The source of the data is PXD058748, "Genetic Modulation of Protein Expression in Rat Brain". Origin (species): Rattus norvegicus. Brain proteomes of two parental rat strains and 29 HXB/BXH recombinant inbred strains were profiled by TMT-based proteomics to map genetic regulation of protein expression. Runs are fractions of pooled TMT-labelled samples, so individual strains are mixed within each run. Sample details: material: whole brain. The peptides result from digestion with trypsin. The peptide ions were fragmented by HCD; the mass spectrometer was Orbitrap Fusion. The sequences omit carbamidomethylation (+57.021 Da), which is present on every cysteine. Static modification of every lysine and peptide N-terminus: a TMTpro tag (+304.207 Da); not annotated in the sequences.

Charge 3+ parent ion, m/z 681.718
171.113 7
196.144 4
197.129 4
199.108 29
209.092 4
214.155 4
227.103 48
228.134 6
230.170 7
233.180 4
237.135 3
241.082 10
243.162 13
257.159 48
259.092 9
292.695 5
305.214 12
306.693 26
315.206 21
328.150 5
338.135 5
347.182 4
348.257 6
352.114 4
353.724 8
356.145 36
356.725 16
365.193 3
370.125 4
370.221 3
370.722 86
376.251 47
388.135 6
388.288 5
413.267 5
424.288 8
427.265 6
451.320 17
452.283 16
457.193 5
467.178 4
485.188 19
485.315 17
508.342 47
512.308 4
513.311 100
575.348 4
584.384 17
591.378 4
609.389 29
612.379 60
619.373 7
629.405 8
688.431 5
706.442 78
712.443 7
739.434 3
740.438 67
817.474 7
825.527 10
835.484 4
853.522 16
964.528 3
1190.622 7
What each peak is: 451.320 (y1), 508.342 (y2), 609.389 (y3), 706.442 (y4), 353.724 (y4 2+), 835.484 (y5), 964.528 (y6), 1190.622 (y8), 376.251 (b1), 513.311 (b2), 257.159 (b2 2+), 612.379 (b3), 306.693 (b3 2+), 740.438 (b4), 370.722 (b4 2+), 853.522 (b5), 427.265 (b5 2+), 591.378 (y3-H2O), 688.431 (y4-H2O), 817.474 (y5-H2O), 348.257 (a1), 485.315 (a2), 584.384 (a3), 712.443 (a4), 825.527 (a5), 171.113 (internal-PT-CO), 199.108 (internal-PT), 209.092 (internal-PE-H2O), 227.103 (internal-PE), 228.134 (internal-VQ), 237.135 (internal-HV), 241.082 (internal-EE-H2O), 259.092 (internal-EE), 328.150 (internal-EPT), 338.135 (internal-PEE-H2O), 356.145 (internal-PEE), 365.193 (internal-HVQ), 370.125 (internal-EEE-H2O), 388.135 (internal-EEE), 457.193 (internal-EEPT), 485.188 (internal-PEEE), 305.214 (whole tag)
Match: AHVQIPEEEPTGK (confident, 99%)
Explained intensity: 86%; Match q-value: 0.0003; Protein: Protein piccolo (Pclo, Q9JKS6); Organism: Rattus norvegicus; Observed mass: 2042.132 Da